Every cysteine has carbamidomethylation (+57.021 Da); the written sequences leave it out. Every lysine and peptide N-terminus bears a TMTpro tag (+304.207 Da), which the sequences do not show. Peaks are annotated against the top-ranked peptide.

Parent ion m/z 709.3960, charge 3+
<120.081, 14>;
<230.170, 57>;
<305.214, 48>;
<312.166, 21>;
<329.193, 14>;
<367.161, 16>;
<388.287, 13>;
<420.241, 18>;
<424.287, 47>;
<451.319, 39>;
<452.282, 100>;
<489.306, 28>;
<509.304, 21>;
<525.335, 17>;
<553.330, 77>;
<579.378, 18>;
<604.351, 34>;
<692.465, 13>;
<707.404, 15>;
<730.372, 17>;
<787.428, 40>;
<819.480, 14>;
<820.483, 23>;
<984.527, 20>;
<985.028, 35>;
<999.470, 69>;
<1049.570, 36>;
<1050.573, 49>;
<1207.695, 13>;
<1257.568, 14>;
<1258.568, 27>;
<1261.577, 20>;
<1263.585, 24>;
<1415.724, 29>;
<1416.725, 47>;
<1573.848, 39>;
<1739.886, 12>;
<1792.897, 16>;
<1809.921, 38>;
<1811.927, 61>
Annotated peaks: 451.319 -> y1 | 579.378 -> y2 | 692.465 -> y3 | 489.306 -> y5^2 | 1207.695 -> y7 | 604.351 -> y7^2 | 1573.848 -> y11 | 787.428 -> y11^2 | 452.282 -> b1 | 553.330 -> b2 | 707.404 -> b4 | 424.287 -> a1 | 525.335 -> a2 | 367.161 -> internal PGPD | 120.081 -> imm F | 305.214 -> whole tag
Putative peptide: FTPGPDTEERLQK
Probability: 0.99
Elemental formula: C82[13C]14H154N20[15N]4O29
Share of listed intensity explained: 45%
Residues whose order the peaks leave open: P3-G4, P5-D6, T7-E8, E9-R10

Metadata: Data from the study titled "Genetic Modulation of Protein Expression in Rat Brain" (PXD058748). The origin of the sample is Rattus norvegicus. Experimental condition: material: whole brain. The protease here was trypsin. For these measurements the instrument was Orbitrap Fusion and fragmentation was done by HCD.